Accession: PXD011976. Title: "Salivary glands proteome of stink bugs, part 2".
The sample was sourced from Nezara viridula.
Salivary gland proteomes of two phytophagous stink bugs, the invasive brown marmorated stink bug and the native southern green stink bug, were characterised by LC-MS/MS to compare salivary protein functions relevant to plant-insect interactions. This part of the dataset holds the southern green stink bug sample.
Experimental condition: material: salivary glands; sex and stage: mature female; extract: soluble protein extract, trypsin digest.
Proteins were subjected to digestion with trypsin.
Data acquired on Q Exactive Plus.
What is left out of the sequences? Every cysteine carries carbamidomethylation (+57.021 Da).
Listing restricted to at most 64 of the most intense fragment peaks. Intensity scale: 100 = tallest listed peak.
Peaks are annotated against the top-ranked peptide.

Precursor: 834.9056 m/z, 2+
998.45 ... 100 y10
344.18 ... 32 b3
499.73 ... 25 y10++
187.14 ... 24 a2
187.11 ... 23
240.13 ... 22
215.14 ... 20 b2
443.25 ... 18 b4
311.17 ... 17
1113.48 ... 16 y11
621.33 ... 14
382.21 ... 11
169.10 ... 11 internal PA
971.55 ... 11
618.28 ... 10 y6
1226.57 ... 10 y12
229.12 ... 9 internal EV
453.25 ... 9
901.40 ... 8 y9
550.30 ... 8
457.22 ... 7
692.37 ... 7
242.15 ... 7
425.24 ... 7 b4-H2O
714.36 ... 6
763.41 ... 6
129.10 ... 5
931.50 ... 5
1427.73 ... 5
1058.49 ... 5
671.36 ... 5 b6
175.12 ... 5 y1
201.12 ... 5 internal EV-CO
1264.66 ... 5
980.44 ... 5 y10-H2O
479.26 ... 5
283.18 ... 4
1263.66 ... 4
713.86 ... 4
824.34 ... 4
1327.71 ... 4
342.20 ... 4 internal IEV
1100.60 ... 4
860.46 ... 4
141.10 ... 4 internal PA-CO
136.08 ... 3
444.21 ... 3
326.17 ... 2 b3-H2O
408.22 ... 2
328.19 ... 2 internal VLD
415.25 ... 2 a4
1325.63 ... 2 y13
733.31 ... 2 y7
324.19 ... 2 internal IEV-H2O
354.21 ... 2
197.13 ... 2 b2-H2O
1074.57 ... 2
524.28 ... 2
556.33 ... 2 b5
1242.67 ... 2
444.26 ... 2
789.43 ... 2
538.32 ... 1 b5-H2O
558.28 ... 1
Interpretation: TIEVLDPPADSSPGDR
Conf.: almost certain
Runners-up: none close
Mods: none
Calculated mass: 1667.8002 Da
Precursor error: -2.2 ppm
Protein match: Tyrosine--tRNA ligase (NEZAVI_LOCUS1109, A0A9P0GVV7)
Protein positions: 452-467
Taxon: Nezara viridula
Precursor neutral mass: 1667.797 Da